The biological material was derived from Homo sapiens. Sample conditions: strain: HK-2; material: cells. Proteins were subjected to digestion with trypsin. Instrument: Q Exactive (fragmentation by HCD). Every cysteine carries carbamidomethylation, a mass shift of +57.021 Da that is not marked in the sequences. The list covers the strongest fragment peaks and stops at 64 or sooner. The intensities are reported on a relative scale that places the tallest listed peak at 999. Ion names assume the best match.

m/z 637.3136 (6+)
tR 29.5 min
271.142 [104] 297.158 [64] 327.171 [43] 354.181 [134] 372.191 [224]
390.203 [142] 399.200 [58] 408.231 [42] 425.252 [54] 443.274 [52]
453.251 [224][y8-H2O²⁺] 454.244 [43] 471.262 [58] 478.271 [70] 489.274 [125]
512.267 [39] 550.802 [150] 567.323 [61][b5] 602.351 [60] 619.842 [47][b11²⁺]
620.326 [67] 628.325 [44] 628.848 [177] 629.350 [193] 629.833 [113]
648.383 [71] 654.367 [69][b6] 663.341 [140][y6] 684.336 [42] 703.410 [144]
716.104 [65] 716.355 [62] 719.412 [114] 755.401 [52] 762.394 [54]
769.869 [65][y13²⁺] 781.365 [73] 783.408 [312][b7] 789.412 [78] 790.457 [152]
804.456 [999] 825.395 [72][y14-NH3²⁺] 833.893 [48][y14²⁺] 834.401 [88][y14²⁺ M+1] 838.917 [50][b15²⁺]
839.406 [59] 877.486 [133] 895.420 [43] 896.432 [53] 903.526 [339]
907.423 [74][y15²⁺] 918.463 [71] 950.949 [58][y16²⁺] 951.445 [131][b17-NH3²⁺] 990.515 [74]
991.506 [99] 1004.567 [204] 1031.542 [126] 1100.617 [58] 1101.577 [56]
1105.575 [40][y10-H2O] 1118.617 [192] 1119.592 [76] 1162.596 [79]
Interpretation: VVRPDSELGERPPEDNQSFQYDHEAFLGKEDSK (confidence 90%)
Molecular formula: C165H248N46O59
Calculated monoisotopic mass: 3817.7820 Da
Cleavages seen: 10 of 32
Organism: Homo sapiens